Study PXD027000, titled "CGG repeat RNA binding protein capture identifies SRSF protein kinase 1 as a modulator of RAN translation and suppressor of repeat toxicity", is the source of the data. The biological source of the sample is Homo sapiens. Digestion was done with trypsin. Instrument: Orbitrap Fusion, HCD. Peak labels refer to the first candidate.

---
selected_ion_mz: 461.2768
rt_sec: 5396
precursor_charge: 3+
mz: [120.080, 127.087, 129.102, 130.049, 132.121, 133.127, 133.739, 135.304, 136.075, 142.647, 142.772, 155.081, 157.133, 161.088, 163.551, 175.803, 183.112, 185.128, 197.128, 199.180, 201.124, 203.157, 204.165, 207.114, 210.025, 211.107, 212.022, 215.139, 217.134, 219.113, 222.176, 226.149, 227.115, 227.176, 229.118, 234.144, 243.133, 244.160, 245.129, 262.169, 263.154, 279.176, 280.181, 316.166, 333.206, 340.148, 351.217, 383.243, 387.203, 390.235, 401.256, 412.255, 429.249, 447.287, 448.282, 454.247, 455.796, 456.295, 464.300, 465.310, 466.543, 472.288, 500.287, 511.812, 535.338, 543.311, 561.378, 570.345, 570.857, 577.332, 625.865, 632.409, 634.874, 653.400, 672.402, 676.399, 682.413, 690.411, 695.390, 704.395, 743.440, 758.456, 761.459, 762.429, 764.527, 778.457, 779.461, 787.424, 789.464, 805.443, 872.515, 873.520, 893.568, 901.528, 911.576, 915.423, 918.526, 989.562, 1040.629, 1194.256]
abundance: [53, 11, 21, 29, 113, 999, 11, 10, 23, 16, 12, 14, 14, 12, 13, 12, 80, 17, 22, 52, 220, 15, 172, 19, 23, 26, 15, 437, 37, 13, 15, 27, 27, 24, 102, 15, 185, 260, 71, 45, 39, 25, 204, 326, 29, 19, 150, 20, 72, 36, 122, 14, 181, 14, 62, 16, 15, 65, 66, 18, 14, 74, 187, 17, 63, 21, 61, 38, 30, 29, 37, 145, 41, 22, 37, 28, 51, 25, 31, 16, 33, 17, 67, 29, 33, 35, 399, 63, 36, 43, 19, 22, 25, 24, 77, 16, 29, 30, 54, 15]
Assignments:
215.139  a2
779.461  y7
316.166  internal-PFA
280.181  y2
500.287  internal-PFAIA
243.133  b2
429.249  internal-PFAI
351.217  y3
632.409  internal-PFAIAK(+4)
911.576  y8
761.459  y7-H2O
464.300  y4
456.295  y8^2
535.338  y5
1040.629  y9
120.080  F immonium
682.413  y6
262.169  y2-H2O
634.874  y11^2
263.154  y2-NH3
570.345  y10^2
625.865  y11-H2O^2
390.235  y7^2
333.206  y3-H2O
918.526  b8
762.429  y7-NH3
130.049  y1-H2O
893.568  y8-H2O
543.311  b10-NH3^2
511.812  y9-H2O^2
447.287  y8-H2O^2
Top candidate: IEVEK(+4)PFAIAK(+4)E
Reliability: very strong
Formula: C64H96[2H]8N14O19; Matched intensity: 46%; Protein's organism: Homo sapiens